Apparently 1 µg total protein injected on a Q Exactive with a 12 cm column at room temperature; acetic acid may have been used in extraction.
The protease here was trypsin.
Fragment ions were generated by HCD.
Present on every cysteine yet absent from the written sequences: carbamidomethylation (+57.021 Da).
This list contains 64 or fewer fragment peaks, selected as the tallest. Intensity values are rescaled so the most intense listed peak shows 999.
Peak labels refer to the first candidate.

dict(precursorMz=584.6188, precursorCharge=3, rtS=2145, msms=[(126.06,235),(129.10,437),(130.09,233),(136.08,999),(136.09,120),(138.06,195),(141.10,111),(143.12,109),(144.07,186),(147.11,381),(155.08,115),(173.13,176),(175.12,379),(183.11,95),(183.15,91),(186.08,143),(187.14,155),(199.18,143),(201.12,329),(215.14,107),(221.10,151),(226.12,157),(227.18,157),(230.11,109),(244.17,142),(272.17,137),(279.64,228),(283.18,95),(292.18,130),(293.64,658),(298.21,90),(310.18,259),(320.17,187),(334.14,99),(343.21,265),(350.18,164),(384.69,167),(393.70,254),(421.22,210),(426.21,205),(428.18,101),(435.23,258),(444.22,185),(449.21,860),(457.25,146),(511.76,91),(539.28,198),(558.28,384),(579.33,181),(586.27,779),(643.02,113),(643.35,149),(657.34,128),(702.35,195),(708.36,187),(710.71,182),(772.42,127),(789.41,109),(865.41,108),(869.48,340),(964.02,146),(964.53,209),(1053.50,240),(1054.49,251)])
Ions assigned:
mz,ion
129.10,y(1)-H2O
130.09,y(1)-NH3
136.08,Imm-Y
136.09,a(1)
147.11,y(1)
173.13,int. LS-CO
183.11,int. LS-H2O
201.12,int. LS
221.10,b(2)
230.11,int. TQ
292.18,a(3)
293.64,b(5)++
310.18,y(2)
320.17,b(3)
350.18,b(6)++
384.69,b(7)-H2O++
393.70,b(7)++
428.18,int. TYY
444.22,b(8)++
449.21,b(4)
539.28,y(4)
558.28,a(5)
586.27,b(5)
702.35,y(5)
865.41,y(6)
1053.50,y(8)
Top candidate: (+26.02)-HGVEHLSTYYTQYK
Chance of being right: 0.90
Precursor error: +1.8 ppm | Explained intensity: 55% | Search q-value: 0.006 | Neutral mass: 1750.835 Da | Order taken from the database: H1-G2, T11-Q12